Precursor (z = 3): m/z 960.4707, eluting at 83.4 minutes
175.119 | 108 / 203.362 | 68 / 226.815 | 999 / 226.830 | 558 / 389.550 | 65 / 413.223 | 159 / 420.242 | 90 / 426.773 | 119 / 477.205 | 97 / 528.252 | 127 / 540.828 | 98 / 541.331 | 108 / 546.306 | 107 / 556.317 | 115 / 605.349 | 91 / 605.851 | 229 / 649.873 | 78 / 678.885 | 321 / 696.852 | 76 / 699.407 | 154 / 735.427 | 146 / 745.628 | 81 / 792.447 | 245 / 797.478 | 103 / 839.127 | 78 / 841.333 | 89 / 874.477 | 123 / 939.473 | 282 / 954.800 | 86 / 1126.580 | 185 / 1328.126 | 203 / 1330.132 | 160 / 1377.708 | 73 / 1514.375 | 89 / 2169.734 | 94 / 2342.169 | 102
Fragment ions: 175.119 y1, 413.223 y3, 426.773 b2^2, 528.252 y4, 540.828 b4^2, 541.331 b4^2+i, 605.349 b5^2, 678.885 b6^2, 735.427 b7^2, 792.447 b8^2, 954.800 prec-NH3^3
Peptide call: (tmtpro)-K(tmtpro)DVEEFLNYLDDM(ox)DDTHR (0.99)
PTMs: a TMTpro tag on the N-terminus, a TMTpro tag on K1 and oxidation on M13 | Chemical formula: C112[13C]14H193N27[15N]4O43S | Share of listed intensity explained: 27% | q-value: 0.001 | Order not fixed by the main ion series: K1-D2, V3-E4, Y9-D14, T16-H17

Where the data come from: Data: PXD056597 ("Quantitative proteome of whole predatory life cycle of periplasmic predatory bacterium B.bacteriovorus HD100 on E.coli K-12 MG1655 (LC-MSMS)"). The sample was prepared from Bdellovibrio bacteriovorus HD100. Recorded for this sample: strain: HD100 and K-12 MG1655; material: cell pellet; genotype: wild type; medium: Ca/HEPES buffer. Protease: trypsin. Data were collected on Orbitrap Fusion Lumos.